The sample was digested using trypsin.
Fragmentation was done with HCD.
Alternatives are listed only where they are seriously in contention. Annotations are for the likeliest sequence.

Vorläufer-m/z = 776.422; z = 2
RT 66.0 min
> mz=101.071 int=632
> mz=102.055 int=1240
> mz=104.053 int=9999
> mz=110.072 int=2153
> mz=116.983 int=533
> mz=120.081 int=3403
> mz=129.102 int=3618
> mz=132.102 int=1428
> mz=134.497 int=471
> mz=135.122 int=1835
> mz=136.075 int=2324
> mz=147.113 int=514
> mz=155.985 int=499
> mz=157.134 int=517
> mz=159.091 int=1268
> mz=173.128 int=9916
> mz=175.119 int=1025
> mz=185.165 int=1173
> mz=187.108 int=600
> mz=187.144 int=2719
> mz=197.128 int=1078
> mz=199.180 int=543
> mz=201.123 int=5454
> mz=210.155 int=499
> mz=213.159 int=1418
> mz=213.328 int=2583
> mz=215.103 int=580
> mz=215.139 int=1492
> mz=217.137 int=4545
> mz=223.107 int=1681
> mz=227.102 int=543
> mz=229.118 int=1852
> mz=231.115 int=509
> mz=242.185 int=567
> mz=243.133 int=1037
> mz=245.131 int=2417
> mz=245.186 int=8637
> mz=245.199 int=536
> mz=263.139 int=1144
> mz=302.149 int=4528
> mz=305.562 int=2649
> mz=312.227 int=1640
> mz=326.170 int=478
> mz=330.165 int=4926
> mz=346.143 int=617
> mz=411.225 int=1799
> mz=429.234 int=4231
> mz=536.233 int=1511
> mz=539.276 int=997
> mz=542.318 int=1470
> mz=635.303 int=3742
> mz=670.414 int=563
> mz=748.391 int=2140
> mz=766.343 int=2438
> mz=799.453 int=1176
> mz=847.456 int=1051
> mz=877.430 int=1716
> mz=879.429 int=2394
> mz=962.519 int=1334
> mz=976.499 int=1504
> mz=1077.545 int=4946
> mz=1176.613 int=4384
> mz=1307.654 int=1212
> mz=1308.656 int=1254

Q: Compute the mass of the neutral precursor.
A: Take the m/z, subtract 1.00728, multiply what remains by 2, and you get 1550.829 Da.

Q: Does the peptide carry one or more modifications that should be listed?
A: No reportable modification.

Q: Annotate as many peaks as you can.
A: 132.102: y1+ +L; 245.186: y2+ +L; 201.123: b2+ +SI; 330.165: b3+ +E; 429.234: b4+ +V; 542.318: b5+ +L; 670.414: b6+ +K; 799.453: b7+ +E; 962.519: b8+ +Y; 1077.545: b9+ +D; 539.276: b9++; 1176.613: b10+ +V; 1307.654: b11+ +M; 411.225: b4-H2O+; 173.128: a2+; 185.165: internal-VL-CO; 187.108: internal-DV-CO; 213.159: internal-VL; 215.103: internal-DV; 215.139: internal-IE-CO; 217.137: internal-ML-CO; 229.118: internal-EV; 231.115: internal-VM; 242.185: internal-LK; 243.133: internal-IE; 245.131: internal-ML; 346.143: internal-DVM; 536.233: internal-KEYD; 102.055: imm(E); 104.053: imm(M); 136.075: imm(Y); 1308.656: b11+ M+1

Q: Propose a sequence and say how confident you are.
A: SIEVLKEYDVMLL (confidence 99%)

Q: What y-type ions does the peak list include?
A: y1 and y2.

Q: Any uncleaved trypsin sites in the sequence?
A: Cleavage was missed after K6, for a total of 1.

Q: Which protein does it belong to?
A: Titin (Ttn, A2ASS6), residues 5289 to 5301.

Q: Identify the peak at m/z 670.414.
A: The peak at m/z 670.414 is the ion b6+, which here means the first 6 residues (SIEVLK), charge 1+.